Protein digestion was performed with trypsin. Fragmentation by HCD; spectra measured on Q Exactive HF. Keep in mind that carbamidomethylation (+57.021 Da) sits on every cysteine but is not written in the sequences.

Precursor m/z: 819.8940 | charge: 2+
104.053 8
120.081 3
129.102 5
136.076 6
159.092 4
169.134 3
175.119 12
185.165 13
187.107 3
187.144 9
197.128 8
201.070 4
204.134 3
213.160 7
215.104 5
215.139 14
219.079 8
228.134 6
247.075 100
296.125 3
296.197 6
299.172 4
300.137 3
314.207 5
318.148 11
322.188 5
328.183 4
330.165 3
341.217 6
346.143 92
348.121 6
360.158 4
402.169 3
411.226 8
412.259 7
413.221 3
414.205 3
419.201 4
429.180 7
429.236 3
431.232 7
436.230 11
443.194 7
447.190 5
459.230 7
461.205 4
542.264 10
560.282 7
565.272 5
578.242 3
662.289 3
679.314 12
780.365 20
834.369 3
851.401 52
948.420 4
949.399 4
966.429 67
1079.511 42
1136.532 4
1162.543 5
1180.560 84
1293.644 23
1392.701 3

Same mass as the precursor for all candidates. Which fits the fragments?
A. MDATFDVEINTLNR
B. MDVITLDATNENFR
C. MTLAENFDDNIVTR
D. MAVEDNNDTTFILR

B; MDVITLDATNENFR.

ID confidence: firm
Peak assignments:
247.08  b2
346.14  b3
1180.56  y10
966.43  y8
851.40  y7
1079.51  y9
1293.64  y11
780.37  y6
215.14  IT internal
185.17  VI-28 internal
175.12  y1
679.31  y5
318.15  a3
436.23  y3
542.26  b5-18
187.14  IT-28 internal
219.08  a2
197.13  IT-18 internal
104.05  imm(M)
431.23  a4
213.16  VI internal
459.23  b4
296.20  VIT-18 internal
565.27  y4
215.10  DV internal
1162.54  y10-18
322.19  y2
314.21  VIT internal
419.20  y3-17
949.40  y8-17
948.42  y8-18
330.17  TLD internal
429.24  DVIT internal
187.11  DV-28 internal
120.08  imm(F)
1392.70  y12
662.29  y5-17
834.37  y7-17